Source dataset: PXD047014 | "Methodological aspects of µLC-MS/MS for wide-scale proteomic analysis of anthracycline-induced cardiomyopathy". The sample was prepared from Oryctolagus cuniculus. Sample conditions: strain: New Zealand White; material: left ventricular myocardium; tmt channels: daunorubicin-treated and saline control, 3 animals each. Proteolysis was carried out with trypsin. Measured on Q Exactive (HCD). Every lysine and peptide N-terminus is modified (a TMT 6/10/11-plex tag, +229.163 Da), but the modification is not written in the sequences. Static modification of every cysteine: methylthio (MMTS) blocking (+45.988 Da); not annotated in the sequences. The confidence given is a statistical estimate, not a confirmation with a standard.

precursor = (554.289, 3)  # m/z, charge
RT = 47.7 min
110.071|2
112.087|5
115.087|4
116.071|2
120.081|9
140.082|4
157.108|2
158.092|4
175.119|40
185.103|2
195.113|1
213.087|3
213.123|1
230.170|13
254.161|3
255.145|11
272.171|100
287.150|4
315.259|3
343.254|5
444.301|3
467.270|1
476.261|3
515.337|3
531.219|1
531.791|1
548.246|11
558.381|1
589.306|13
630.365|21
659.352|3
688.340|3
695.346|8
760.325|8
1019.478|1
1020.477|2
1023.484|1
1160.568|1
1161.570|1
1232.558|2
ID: LTADFREDPDPR 0.99
Theoretical neutral mass: 1659.8419 Da; Intensity explained: 85%; Bond coverage: 9 of 11; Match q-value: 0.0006; Source protein: Aspartate aminotransferase (GOT1, G1T332); Protein's organism: Oryctolagus cuniculus; Observed mass: 1659.845 Da; Order not fixed by the main ion series: F5-R6, P9-D10
Peaks accounted for:
110.071|2 ?
112.087|5 R-NH3 immonium
115.087|4 ?
116.071|2 ?
120.081|9 F immonium
140.082|4 ?
157.108|2 y1-H2O
158.092|4 y1-NH3
175.119|40 y1
185.103|2 ?
195.113|1 ?
213.087|3 DP internal
213.123|1 ?
230.170|13 cleaved tag
254.161|3 y2-H2O
255.145|11 y2-NH3
272.171|100 y2
287.150|4 ?
315.259|3 a1
343.254|5 b1
444.301|3 b2
467.270|1 b6++
476.261|3 ?
515.337|3 b3
531.219|1 ?
531.791|1 b7++
548.246|11 DFRE internal
558.381|1 ?
589.306|13 b8++
630.365|21 b4
659.352|3 ?
688.340|3 ?
695.346|8 b10++
760.325|8 ?
1019.478|1 ?
1020.477|2 ?
1023.484|1 ?
1160.568|1 b8-NH3
1161.570|1 b8-NH3 M+1
1232.558|2 ?